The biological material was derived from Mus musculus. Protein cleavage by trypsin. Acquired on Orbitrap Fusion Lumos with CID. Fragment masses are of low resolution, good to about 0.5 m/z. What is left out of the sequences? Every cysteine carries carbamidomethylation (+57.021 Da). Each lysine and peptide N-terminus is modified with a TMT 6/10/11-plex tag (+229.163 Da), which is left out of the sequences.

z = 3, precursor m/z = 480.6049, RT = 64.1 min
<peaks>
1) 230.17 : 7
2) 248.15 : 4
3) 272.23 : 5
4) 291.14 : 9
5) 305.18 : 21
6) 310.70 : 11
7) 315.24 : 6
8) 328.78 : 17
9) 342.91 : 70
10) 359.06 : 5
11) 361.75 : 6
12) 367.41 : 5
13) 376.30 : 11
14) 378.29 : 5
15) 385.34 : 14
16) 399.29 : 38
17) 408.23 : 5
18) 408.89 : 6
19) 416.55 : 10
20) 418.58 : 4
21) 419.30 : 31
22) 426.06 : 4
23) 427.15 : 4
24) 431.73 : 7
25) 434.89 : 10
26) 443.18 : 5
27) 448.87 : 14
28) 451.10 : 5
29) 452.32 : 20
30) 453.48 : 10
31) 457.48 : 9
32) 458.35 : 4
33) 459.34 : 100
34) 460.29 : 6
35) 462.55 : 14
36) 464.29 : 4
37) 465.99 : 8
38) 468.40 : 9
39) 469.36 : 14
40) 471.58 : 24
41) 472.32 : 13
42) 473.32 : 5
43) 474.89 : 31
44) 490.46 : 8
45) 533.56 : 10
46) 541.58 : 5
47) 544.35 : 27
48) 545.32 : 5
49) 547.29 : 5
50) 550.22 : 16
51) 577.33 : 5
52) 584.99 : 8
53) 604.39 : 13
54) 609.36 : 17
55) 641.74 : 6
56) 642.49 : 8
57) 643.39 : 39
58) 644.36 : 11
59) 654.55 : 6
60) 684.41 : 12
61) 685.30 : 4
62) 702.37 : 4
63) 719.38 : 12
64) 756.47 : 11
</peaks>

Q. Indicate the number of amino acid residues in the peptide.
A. 11 residues long.

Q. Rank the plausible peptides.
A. {"M[+15.9949]LGHLVSNAPR": "almost certain"}

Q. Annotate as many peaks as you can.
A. 272.23 y2, 342.91 b4^2+, 399.29 b5^2+, 448.87 b6^2+, 472.32 b2-18, 473.32 b2-18 M+1, 474.89 precursor-18^3+, 490.46 b2, 544.35 y5, 545.32 y5 M+1, 547.29 b3, 584.99 b9^2+, 643.39 y6, 644.36 y6 M+1, 684.41 b4, 685.30 b4 M+1, 756.47 y7

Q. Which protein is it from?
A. Serine/threonine-protein kinase mTOR (Mtor, Q9JLN9), residues 756 to 766.

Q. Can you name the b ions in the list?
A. b2, b3, b4, b5, b6 and b9.

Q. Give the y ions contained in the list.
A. y2, y5, y6 and y7.

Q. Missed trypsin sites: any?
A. Zero missed sites.